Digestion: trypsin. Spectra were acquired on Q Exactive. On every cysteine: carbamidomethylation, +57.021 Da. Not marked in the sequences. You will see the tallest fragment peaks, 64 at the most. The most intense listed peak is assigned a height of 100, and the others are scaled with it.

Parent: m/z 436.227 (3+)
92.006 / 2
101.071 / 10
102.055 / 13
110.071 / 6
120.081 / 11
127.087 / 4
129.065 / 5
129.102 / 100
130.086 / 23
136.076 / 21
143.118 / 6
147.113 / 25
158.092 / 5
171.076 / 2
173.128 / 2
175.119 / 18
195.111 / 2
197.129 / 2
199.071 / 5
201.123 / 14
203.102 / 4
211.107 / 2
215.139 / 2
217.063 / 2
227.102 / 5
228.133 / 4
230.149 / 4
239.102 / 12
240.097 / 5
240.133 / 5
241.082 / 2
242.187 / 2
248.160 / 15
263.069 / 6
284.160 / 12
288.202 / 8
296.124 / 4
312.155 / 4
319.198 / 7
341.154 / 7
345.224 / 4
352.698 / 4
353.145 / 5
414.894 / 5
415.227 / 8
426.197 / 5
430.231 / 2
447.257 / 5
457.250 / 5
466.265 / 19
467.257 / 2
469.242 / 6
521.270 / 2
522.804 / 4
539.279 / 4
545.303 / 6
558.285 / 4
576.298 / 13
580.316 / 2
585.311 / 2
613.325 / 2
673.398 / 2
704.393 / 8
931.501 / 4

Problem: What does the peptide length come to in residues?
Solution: 12 residues long.

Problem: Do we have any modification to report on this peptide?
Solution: Yes, namely oxidation on M1.

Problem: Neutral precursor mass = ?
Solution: 1305.659 Da [(m/z − 1.00728) × 3].

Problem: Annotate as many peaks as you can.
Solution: 129.10 is y1-18 | 147.11 is y1 | 130.09 is y1-17 | 466.27 is y9(2+) | 248.16 is y2 | 576.30 is y5 | 102.06 is immonium E | 101.07 is immonium Q | 704.39 is y6 | 319.20 is y3 | 263.07 is b2 | 414.89 is prec-64(3+) | 199.07 is b2-64 | 447.26 is y4 | 426.20 is b5-64 | 312.16 is b3-64 | 558.29 is y5-18 | 522.80 is y10(2+) | 352.70 is y6(2+) | 539.28 is b6-64 | 230.15 is y2-18 | 228.13 is internal LGG | 580.32 is y11(2+)

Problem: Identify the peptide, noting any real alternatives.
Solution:
  M[Oxidation]DLGGLKEQATK 0.99